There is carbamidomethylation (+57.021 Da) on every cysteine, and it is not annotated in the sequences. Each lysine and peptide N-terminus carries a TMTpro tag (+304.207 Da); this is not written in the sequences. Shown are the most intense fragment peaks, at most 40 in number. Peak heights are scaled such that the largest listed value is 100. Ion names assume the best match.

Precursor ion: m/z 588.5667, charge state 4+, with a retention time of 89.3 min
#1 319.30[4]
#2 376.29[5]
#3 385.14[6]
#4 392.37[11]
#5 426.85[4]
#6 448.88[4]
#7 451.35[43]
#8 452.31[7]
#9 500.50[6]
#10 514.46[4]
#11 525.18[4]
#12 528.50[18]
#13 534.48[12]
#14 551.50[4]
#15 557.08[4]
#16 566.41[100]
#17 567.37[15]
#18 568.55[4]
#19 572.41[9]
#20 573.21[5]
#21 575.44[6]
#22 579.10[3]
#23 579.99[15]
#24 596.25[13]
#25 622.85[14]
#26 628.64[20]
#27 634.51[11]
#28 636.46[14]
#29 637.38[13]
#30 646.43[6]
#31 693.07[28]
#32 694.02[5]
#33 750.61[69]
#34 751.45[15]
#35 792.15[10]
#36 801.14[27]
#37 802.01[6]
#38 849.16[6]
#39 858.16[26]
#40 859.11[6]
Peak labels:
m/z 451.35: y1 +K
m/z 566.41: y2 +D
m/z 319.30: y3++ +A
m/z 426.85: y5++ +TN
m/z 646.43: b3 +VIE
m/z 392.37: b4++ +H
m/z 448.88: b5++ +I
m/z 514.46: b6++ +M
m/z 579.10: b7++ +E
m/z 636.46: b8++ +D
m/z 693.07: b9++ +L
m/z 750.61: b10++ +D
m/z 801.14: b11++ +T
m/z 858.16: b12++ +N
m/z 792.15: b11-H2O++
m/z 452.31: y1 isotope
m/z 567.37: y2 isotope
Putative peptide: VIEHIMEDLDTNADK
Confidence: confident
Precursor error: +1.8 ppm
Share of listed intensity explained: 65%
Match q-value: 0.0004
Organism: Homo sapiens
Observed mass: 2350.238 Da

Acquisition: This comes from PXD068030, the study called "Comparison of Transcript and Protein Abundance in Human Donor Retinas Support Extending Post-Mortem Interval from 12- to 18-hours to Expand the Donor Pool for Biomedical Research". Sample organism: Homo sapiens. The sample: material: retina (macular punch inferior to fovea); mixed in multiplex: post-mortem interval 12 h and 18 h, 7 donors; fraction: high pH fraction 23% acetonitrile. Enzyme: trypsin. Spectra from Orbitrap Eclipse, fragmentation method CID. Fragments were measured at unit resolution, so match them within 0.5 m/z.